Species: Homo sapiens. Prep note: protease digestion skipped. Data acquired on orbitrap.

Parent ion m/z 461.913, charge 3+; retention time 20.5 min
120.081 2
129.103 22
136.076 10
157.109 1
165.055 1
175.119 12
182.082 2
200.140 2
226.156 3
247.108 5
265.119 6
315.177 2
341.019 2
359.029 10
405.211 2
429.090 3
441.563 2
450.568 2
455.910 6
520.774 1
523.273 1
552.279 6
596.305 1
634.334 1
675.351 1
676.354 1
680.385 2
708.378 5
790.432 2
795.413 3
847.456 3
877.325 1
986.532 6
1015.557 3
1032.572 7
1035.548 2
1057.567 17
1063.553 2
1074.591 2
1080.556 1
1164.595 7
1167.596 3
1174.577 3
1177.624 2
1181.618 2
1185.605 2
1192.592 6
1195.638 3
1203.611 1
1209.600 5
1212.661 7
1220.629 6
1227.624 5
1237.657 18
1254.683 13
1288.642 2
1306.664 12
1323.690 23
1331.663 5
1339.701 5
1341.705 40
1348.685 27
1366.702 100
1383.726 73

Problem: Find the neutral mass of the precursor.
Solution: The expression (m/z − 1.00728) × 3 evaluates to 1382.717 Da.

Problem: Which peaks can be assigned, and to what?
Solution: 175.119 [y_1 +R]; 405.211 [y_3 +TE]; 552.279 [y_4 +F]; 708.378 [y_5 +R]; 1254.683 [y_9]; 676.354 [b_5]; 157.109 [y_1-H2O]; 847.456 [y_6-NH3]; 1074.591 [y_8-NH3]; 1237.657 [y_9-NH3]; 1063.553 [b_8-NH3]; 1192.592 [b_9-NH3]; 596.305 [b_9-H2O++]; 265.119 [a_2]; 455.910 [precursor-H2O+++]; 1383.726 [precursor]; 120.081 [F immonium]; 136.076 [Y immonium]

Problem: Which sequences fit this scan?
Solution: {"EYARRRFTER": 0.99}